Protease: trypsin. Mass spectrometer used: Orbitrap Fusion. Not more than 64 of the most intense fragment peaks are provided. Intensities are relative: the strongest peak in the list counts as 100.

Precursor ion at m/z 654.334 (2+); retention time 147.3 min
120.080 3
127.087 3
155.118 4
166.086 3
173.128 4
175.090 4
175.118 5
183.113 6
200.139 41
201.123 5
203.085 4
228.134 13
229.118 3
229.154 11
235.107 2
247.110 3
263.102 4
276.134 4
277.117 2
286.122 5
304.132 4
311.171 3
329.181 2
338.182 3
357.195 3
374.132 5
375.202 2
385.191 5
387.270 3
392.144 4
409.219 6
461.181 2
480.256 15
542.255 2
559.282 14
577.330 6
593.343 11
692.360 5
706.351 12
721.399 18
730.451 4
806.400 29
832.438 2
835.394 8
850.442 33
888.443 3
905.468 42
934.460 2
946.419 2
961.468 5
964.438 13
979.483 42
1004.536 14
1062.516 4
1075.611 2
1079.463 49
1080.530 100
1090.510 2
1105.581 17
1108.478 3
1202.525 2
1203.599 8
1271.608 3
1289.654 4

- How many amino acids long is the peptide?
  Its length is 11 residues.

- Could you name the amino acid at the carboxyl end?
  R, arginine.

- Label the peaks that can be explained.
  y(1) +R 175.12, y(2) +Y 338.18, y(3) +A 409.22, y(4) +A 480.26, y(5) +I 593.34, y(6) +Q 721.40, y(7) +E 850.44, y(8) +E 979.48, y(9) +T 1080.53, b(2) +NL 228.13, b(3) +T 329.18, y(7)-H2O 832.44, y(8)-H2O 961.47, y(9)-H2O 1062.52, b(3)-H2O 311.17, a(2) 200.14, internal AY 235.11

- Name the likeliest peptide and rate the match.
  NLTEEQIAAYR [99%]

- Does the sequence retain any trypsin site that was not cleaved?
  Zero missed sites.